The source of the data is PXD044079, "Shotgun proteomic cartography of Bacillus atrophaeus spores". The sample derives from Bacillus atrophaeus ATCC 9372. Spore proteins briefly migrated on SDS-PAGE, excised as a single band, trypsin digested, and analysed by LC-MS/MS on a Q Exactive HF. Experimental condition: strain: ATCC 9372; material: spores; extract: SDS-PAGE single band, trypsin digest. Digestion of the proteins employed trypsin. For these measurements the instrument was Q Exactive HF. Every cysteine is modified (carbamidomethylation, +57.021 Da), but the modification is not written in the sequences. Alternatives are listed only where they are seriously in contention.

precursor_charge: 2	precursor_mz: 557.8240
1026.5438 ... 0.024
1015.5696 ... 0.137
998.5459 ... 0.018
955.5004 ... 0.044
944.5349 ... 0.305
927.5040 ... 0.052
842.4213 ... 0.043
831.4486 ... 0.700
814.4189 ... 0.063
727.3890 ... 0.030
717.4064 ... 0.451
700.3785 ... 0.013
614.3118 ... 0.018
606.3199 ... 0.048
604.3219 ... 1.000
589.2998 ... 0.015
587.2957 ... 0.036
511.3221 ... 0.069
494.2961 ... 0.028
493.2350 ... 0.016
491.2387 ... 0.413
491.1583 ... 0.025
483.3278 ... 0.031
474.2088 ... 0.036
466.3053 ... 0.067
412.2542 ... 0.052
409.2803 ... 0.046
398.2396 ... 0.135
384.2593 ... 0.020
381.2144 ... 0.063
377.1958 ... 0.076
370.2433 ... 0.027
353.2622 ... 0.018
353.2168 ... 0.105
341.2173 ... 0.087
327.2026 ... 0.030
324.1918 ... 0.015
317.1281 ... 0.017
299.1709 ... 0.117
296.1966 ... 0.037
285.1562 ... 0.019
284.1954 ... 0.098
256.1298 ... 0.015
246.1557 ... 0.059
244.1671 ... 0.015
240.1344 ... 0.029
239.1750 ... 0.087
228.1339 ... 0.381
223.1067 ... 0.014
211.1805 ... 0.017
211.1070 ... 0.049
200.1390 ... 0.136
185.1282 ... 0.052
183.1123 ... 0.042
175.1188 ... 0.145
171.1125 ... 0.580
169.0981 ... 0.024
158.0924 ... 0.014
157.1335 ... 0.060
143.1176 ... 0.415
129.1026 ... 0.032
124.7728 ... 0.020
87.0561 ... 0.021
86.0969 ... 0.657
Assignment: VALNILNMAR [high, 99%]
Formula: C48H87N15O13S
Intensity explained: 87%
Bonds covered: 9 of 9
Source protein: Acyl-CoA dehydrogenase (BATR1942_02810, A0ABM5LUK9)
Residues: 254-263
Organism: Bacillus atrophaeus
Order taken from the database: none
Peak assignments: {"imm. L/I": 86.0969, "imm. N": 87.0561, "a2": 143.1176, "int. AL-CO": 157.1335, "y1-NH3": 158.0924, "b2": 171.1125, "y1": 175.1188, "int. AL": 185.1282, "int. LN-CO": 200.1390, "int. LN": 228.1339, "y2": 246.1557, "b3": 284.1954, "int. ALN": 299.1709, "int. NMA": 317.1281, "int. LNI": 341.2173, "a4": 370.2433, "y3": 377.1958, "b4-NH3": 381.2144, "b4": 398.2396, "int. ALNI": 412.2542, "y4-NH3": 474.2088, "a5": 483.3278, "y4": 491.2387, "b5-NH3": 494.2961, "b5": 511.3221, "y5-NH3": 587.2957, "y5": 604.3219, "y6-NH3": 700.3785, "y6": 717.4064, "y7-NH3": 814.4189, "y7": 831.4486, "y8-NH3": 927.5040, "y8": 944.5349, "y9-NH3": 998.5459, "y9": 1015.5696}